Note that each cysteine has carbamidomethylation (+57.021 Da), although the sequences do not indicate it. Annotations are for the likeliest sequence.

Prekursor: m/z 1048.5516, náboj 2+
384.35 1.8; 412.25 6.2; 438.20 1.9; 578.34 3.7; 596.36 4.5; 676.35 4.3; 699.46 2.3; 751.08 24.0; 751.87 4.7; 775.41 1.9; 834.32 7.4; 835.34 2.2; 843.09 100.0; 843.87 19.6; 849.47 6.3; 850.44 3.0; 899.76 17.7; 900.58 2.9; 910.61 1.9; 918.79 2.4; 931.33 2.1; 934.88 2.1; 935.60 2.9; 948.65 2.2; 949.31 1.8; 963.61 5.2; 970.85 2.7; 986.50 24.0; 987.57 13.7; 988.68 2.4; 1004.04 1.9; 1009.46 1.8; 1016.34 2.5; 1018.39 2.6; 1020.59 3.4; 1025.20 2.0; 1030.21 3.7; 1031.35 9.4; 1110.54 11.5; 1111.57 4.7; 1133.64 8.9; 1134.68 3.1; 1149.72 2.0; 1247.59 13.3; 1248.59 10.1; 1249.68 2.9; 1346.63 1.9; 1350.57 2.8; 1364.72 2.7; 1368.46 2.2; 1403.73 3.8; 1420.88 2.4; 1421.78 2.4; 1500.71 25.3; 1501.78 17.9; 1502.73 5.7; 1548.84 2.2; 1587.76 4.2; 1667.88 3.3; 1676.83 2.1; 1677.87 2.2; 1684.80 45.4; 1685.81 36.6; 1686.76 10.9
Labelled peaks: 676.35 y5, 775.41 y6, 986.50 y8, 1133.64 y9, 1247.59 y10, 1500.71 y13, 751.08 y13^2, 1587.76 y14, 1684.80 y15, 843.09 y15^2, 899.76 y16^2, 412.25 b5, 596.36 b7, 849.47 b10, 963.61 b11, 1110.54 b12, 1420.88 b15, 1548.84 b16, 1676.83 b17, 1667.88 y15-17, 578.34 b7-18, 850.44 b10 isotope, 987.57 y8 isotope, 1111.57 b12 isotope, 1134.68 y9 isotope, 1248.59 y10 isotope, 1421.78 b15 isotope, 1501.78 y13 isotope, 1677.87 b17 isotope, 1685.81 y15 isotope
Possible identities: {"VGAALPSPGVNFPNVQQCIK": "99%"}
Chemical formula: C93H150N26O27S
Monoisotopic mass: 2095.0884 Da
Intensity explained: 77%
Protein match: Protein translocase subunit SecY (secY, P9WGN3)
Location: 30-49
Species: Mycobacterium tuberculosis
Observed mass: 2095.089 Da

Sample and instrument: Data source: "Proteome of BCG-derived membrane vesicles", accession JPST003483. Species: Mycobacterium tuberculosis variant bovis BCG. Sample conditions: strain: BCG; material: membrane vesicles; extract: SDS-PAGE in-gel tryptic digest. For digestion, trypsin was used. Source instrument: LTQ Orbitrap Velos Pro. Fragment tolerance: 0.5 m/z.